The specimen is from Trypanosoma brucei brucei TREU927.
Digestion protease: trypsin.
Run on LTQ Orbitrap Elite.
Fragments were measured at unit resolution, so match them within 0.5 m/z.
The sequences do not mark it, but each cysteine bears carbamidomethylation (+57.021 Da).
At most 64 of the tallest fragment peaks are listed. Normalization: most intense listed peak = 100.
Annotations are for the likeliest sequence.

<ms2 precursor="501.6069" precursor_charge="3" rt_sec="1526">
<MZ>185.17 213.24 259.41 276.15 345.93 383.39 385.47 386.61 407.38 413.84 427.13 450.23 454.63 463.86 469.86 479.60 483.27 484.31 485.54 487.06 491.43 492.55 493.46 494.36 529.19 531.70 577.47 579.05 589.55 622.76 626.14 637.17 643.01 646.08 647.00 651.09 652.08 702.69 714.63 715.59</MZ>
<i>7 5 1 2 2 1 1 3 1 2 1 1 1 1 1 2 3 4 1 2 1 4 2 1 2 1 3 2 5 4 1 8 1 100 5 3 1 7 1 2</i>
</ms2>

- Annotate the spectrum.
  577.47 = y5+ | 589.55 = y10++ | 646.08 = y11++ +L | 702.69 = y12++ +L | 213.24 = b2+ +VL | 185.17 = a2+

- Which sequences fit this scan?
  VLLDRDTLTEAEK (99%)

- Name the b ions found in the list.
  b2.

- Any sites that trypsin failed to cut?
  The enzyme failed to cut after R5, giving a count of 1.

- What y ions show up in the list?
  y5, y10, y11 and y12.